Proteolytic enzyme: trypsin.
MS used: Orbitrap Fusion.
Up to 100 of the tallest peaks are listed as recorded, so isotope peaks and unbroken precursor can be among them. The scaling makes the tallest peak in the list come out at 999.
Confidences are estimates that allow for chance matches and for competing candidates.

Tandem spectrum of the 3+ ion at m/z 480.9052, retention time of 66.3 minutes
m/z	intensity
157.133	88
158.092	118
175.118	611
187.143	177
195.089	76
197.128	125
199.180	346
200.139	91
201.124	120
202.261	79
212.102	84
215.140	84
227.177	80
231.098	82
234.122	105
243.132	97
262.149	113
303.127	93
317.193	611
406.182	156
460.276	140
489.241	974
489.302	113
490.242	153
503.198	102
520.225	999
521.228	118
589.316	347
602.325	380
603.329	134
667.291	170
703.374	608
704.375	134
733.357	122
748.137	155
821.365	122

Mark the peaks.
ion	m/z
y1-NH3+	158.092
y1+	175.118
int. TL-CO	187.143
b2+	195.089
int. TL-H2O	197.128
int. PN	212.102
int. TL	215.140
y3+	317.193
b4+	406.182
y5+	489.241
y5+ 13C	490.242
b5-NH3+	503.198
b5+	520.225
b5+ 13C	521.228
y6+	602.325
y6+ 13C	603.329
b6+	667.291
y7+	703.374
y7+ 13C	704.375
b8-H2O+	821.365

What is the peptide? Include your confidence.
HGPNNFATLGDAAR
Certainty: 99%
Close rivals: none in contention

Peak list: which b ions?
b2, b4, b5 and b6.

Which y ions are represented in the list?
y1, y3, y5, y6 and y7.

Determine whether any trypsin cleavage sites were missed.
No.